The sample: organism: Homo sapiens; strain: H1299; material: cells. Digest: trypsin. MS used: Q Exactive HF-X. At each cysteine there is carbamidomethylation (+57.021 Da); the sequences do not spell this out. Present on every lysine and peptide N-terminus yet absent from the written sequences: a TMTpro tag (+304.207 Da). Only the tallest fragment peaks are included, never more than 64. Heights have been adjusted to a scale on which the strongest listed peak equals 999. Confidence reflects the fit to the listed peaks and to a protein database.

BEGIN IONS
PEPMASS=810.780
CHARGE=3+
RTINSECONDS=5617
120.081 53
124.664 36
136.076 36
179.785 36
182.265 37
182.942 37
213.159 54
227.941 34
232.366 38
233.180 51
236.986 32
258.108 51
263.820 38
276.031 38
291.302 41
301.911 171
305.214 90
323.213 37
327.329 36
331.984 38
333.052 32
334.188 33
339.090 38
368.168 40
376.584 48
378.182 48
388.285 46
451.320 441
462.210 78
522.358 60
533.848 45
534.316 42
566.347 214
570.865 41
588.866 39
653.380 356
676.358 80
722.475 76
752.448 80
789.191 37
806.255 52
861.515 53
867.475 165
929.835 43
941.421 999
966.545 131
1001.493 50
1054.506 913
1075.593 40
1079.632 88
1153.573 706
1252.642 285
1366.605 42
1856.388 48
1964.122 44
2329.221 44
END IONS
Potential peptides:
- SM[+15.9949]ESADLVVVLVDVSDK (prob. 0.99)
PTMs: oxidation on M2; Formula: C93[13C]14H182N20[15N]4O36S; Calculated monoisotopic mass: 2429.3220 Da; Explained intensity: 69%; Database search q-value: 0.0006; Observed mass: 2429.318 Da
What each peak is:
mz,ion
213.16,int. LV
305.21,whole tag
451.32,y1
566.35,y2
653.38,y3
752.45,y4
867.48,y5
941.42,b6
966.55,y6
1054.51,b7
1079.63,y7
1153.57,b8
1252.64,b9